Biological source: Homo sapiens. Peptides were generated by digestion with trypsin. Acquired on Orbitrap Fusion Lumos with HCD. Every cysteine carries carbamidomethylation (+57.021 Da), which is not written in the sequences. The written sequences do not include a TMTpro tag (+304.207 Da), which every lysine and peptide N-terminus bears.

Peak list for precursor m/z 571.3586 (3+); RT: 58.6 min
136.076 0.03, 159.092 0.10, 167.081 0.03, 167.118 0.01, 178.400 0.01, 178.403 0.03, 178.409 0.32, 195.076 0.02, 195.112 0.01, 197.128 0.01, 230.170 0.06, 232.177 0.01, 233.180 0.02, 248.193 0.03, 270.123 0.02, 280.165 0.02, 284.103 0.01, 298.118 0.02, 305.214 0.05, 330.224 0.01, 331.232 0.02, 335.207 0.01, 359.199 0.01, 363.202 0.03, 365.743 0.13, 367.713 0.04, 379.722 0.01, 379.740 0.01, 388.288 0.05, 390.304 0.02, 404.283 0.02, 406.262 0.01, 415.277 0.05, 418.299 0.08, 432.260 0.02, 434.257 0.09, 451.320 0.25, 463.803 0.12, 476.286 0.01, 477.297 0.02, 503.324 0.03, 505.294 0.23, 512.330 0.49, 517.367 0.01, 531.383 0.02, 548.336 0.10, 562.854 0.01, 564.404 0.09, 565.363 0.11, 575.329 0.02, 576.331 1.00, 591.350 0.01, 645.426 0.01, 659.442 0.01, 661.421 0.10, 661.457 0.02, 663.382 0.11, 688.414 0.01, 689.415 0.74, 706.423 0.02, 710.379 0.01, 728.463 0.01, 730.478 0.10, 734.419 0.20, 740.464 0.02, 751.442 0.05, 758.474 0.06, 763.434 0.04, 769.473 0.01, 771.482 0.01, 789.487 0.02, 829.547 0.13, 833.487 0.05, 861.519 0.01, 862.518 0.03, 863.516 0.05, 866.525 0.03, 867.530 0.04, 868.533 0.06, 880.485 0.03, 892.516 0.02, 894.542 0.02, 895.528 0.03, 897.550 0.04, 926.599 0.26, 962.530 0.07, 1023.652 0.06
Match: EAALPPVS(-h2o)PLK (fairly high, 90%)
Modifications: dehydration on S8 | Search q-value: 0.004 | Species: Homo sapiens | Measured neutral mass: 1711.054 Da | Order taken from the database: none
Peak annotations:
451.320,y1
564.404,y2
661.457,y3
331.232,y3^2
730.478,y4
365.743,y4^2
829.547,y5
415.277,y5^2
926.599,y6
463.803,y6^2
1023.652,y7
512.330,y7^2
434.257,b1
505.294,b2
576.331,b3
689.415,b4
503.324,y7-H2O^2
406.262,a1
477.297,a2
548.336,a3
661.421,a4
167.081,internal-S(-h2o)P
167.118,internal-PP-CO
195.112,internal-PP
197.128,internal-PV
280.165,internal-S(-h2o)PL
363.202,internal-PPVS(-h2o)
476.286,internal-PVS(-h2o)PL
305.214,whole tag